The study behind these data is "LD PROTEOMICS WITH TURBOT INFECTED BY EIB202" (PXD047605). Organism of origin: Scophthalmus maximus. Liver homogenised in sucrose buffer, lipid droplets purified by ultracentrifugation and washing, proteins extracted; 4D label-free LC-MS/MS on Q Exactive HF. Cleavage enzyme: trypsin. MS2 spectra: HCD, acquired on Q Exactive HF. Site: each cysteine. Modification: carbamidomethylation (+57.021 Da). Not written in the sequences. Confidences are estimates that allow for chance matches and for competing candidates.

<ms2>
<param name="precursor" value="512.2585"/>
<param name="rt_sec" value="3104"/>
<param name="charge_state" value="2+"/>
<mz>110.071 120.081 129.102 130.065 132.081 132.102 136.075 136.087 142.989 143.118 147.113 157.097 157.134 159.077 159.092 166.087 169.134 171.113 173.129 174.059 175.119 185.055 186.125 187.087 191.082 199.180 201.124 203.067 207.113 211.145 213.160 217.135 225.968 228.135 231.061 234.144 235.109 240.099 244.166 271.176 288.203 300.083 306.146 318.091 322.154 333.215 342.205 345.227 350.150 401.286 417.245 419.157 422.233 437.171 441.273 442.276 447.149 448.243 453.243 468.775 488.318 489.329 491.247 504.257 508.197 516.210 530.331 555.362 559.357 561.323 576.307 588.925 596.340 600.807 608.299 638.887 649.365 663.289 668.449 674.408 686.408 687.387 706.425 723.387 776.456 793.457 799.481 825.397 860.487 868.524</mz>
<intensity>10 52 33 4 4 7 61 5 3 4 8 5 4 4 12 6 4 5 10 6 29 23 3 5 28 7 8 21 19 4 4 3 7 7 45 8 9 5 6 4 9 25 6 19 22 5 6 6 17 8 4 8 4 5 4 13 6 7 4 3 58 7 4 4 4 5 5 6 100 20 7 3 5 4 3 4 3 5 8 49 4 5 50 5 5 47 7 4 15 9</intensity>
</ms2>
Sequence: DDSFASLLR 99%
Monoisotopic mass: 1022.5033 Da; Error: -0.8 ppm; Matched intensity: 47%
Peak assignments:
| m/z | ion |
|---|---|
| 175.119 | y1 |
| 288.203 | y2 |
| 401.286 | y3 |
| 488.318 | y4 |
| 559.357 | y5 |
| 706.425 | y6 |
| 793.457 | y7 |
| 231.061 | b2 |
| 318.091 | b3 |
| 271.176 | y2-NH3 |
| 300.083 | b3-H2O |
| 447.149 | b4-H2O |
| 203.067 | a2 |
| 159.077 | int(AS) |
| 173.129 | int(SL-CO) |
| 201.124 | int(SL) |
| 207.113 | int(SF-CO) |
| 235.109 | int(SF) |
| 306.146 | int(SFA) |
| 120.081 | imm. F |
Likely interfering peptide: YWILDVSK, charge 2, m/z 512.28; its peaks: y1 147.113, y2 234.144, y3 333.215, b2 350.150, y4 448.243, y5 561.323, y6 674.408, y7 860.487